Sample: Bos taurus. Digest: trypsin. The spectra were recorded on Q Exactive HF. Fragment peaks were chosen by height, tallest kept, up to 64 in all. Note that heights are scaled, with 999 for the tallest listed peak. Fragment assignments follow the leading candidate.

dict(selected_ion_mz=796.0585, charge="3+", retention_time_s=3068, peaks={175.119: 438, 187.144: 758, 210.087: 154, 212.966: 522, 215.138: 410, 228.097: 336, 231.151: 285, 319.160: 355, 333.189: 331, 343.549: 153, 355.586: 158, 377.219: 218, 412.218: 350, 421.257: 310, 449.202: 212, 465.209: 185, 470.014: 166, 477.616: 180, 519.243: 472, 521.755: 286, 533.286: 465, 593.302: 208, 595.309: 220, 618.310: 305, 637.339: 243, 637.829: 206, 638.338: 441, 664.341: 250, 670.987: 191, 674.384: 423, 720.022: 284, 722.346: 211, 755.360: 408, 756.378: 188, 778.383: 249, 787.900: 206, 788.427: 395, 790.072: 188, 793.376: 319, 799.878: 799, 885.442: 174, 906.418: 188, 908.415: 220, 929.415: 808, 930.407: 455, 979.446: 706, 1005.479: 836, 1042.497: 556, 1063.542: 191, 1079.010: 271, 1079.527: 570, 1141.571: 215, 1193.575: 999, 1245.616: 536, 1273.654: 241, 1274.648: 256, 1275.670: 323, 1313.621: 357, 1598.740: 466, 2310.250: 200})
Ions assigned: y(3) at 319.160 | y(5) at 519.243 | y(6) at 618.310 | y(7) at 755.360 | y(8) at 929.415 | y(8)^2 at 465.209 | y(9) at 1042.497 | y(9)^2 at 521.755 | y(10) at 1141.571 | y(12) at 1313.621 | y(15) at 1598.740 | y(15)^2 at 799.878 | y(17)^2 at 906.418 | y(19)^2 at 1005.479 | y(20)^2 at 1079.010 | b(3) at 377.219 | b(6) at 674.384 | b(7) at 788.427 | b(12) at 1245.616 | b(13)-17^2 at 664.341 | precursor-18^3 at 790.072 | internal-PTVN at 412.218
Matches:
* KTFPTVNPSTGDVIC[+71.0371]HVAEGDK	high, 99%
Modifications: propionamide on C15 | Chemical formula: C103H164N28O35S | Precursor error: -4.1 ppm | Explained intensity: 42% | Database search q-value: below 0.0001 | Species: Bos taurus | Stretches of unproven order: K1-T2, P4-T5, P8-T10, G11-D12, A18-E19, G20-K22